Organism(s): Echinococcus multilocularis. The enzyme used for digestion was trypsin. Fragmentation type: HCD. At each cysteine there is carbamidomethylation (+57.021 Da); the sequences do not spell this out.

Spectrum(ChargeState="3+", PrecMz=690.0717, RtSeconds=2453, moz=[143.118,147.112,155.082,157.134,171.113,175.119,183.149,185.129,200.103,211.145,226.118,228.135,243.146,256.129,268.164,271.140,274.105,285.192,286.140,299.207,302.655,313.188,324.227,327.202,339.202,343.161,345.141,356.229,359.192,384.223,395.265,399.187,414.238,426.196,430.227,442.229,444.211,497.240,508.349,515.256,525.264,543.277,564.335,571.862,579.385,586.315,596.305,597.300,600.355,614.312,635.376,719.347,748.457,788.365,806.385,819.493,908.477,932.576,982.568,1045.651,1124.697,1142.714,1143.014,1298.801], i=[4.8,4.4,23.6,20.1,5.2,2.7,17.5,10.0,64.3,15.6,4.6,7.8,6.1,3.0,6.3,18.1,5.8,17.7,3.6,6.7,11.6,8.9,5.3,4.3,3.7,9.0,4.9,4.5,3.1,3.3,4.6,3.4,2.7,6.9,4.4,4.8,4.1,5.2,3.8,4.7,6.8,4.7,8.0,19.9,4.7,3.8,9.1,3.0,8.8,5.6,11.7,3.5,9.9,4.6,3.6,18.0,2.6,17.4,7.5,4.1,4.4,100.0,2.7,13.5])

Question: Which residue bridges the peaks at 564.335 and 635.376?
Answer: The gap amounts to 71.041; the matching residue is alanine (A) at residue mass 71.037.

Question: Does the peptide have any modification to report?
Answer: No modification to report.

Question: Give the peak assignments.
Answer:
m/z 147.112: y1
m/z 564.335: y5
m/z 635.376: y6
m/z 748.457: y7
m/z 819.493: y8
m/z 932.576: y9
m/z 1045.651: y10
m/z 1142.714: y11
m/z 571.862: y11 2+
m/z 1298.801: y13
m/z 200.103: b3
m/z 313.188: b4
m/z 384.223: b5
m/z 1124.697: y11-H2O
m/z 908.477: b11-H2O
m/z 285.192: a4
m/z 356.229: a5
m/z 143.118: internal GL-CO
m/z 157.134: internal AI-CO
m/z 171.113: internal GL
m/z 183.149: internal PI-CO
m/z 185.129: internal AI
m/z 211.145: internal PI
m/z 228.135: internal GLG
m/z 274.105: internal TDG
m/z 286.140: internal DGL
m/z 324.227: internal PII
m/z 327.202: internal AAIA
m/z 343.161: internal DGLG
m/z 345.141: internal ATDG
m/z 395.265: internal PIIA
m/z 508.349: internal PIIAL
m/z 579.385: internal PIIALA

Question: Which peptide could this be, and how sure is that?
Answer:
1) GAAIATDGLGVPIIALASTTKK [99%]